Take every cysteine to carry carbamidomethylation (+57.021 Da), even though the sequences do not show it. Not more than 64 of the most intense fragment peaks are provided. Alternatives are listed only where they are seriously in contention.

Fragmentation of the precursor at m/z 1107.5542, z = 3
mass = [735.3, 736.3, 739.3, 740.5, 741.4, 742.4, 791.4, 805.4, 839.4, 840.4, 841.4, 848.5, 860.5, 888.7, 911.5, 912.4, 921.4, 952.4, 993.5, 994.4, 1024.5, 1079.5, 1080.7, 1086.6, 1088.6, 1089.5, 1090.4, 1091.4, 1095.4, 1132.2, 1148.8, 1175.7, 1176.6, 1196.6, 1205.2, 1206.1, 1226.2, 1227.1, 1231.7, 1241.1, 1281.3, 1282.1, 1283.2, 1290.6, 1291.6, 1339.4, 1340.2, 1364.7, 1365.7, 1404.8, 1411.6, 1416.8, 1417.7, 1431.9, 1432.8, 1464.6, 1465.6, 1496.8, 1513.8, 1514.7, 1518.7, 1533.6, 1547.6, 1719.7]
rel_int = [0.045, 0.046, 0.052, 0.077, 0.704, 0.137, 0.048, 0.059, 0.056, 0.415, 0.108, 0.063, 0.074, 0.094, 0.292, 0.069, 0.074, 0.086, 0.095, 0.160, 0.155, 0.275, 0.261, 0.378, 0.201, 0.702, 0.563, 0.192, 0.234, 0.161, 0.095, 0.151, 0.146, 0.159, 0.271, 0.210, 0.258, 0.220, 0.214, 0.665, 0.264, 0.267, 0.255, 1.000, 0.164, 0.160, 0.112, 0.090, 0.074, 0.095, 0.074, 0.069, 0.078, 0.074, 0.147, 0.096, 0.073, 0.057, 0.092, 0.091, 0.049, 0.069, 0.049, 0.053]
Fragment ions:
  741.4 y7
  840.4 y8
  911.5 y9
  1024.5 y10
  1364.7 y25^2
  1241.1 b22^2
  1290.6 b23^2
  1339.4 b24^2
  1417.7 b26^2
  739.3 b6-NH3
  1196.6 b21-H2O^2
  742.4 y7+i
  841.4 y8+i
  912.4 y9+i
Candidate: SLR[Label:13C(6)]DDYEVSCPELDQLVEAALAVPGVYGSR[Label:13C(6)]
Match probability: 0.90
Formula: C131[13C]12H226N38O50S
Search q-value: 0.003
From protein: Galactokinase (GALK1, P51570)
Residues: 313-342

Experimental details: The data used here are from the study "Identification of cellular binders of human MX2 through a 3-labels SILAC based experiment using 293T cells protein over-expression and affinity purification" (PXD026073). The sample was sourced from Homo sapiens. The sample: strain: 293T; material: cell lysate; extract: streptavidin affinity purification. enzyme=trypsin. Spectra from LTQ Orbitrap Velos. Fragments were measured at unit resolution, so match them within 0.5 m/z.